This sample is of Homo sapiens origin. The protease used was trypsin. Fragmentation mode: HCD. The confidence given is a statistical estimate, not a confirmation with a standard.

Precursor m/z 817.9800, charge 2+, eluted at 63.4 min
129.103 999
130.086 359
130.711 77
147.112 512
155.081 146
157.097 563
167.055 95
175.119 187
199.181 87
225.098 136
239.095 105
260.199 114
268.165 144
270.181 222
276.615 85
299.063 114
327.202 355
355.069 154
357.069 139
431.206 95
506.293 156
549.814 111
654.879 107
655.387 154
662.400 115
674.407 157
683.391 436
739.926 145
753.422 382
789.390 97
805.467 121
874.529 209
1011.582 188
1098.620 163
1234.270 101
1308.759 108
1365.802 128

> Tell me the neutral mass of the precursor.
With 1.00728 as the proton mass, (m/z − 1.00728) × 2 = 1633.945 Da.

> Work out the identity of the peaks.
| m/z | ion |
|---|---|
| 129.103 | a1+ |
| 130.086 | y1-NH3+ |
| 147.112 | y1+ |
| 155.081 | int GP |
| 157.097 | b1+ |
| 225.098 | int SH |
| 260.199 | y2+ |
| 268.165 | int IGP |
| 270.181 | b2+ |
| 327.202 | b3+ |
| 506.293 | y9++ |
| 549.814 | y10++ |
| 654.879 | y12++ |
| 674.407 | y6+ |
| 683.391 | y13++ |
| 739.926 | y14++ |
| 874.529 | y8+ |
| 1011.582 | y9+ |
| 1098.620 | y10+ |
| 1308.759 | y12+ |

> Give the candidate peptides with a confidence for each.
[Carbamyl]-LIGPLSHSILTEAIK
Match confidence: 0.99

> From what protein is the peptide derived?
Ribonucleases P/MRP protein subunit POP1 (POP1, Q99575), residues 434 to 448.

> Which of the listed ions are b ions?
b1, b2 and b3.

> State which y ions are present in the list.
y1, y2, y6, y8, y9, y10, y12, y13 and y14.

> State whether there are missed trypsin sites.
No site was missed.